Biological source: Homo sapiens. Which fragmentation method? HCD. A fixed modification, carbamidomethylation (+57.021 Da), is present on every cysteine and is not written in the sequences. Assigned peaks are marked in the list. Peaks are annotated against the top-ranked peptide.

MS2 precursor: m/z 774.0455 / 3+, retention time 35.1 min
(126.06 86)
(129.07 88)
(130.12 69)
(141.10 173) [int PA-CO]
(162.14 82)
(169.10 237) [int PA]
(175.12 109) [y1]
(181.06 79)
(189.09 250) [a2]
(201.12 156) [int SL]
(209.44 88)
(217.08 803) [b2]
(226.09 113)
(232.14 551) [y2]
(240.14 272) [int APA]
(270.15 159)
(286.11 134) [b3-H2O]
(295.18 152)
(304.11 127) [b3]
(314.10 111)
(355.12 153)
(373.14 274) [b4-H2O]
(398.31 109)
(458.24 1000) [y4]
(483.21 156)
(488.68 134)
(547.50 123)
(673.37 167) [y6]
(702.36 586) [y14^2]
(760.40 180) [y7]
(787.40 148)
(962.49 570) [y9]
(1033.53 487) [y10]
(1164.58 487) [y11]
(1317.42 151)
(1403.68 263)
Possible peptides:
#1 SESSLSTGPAPAAMATTSSKPEGR, 0.90
Molecular formula: C94H158N28O38S | Monoisotopic mass: 2319.1013 Da | Mass error: +5.8 ppm | Protein's organism: Homo sapiens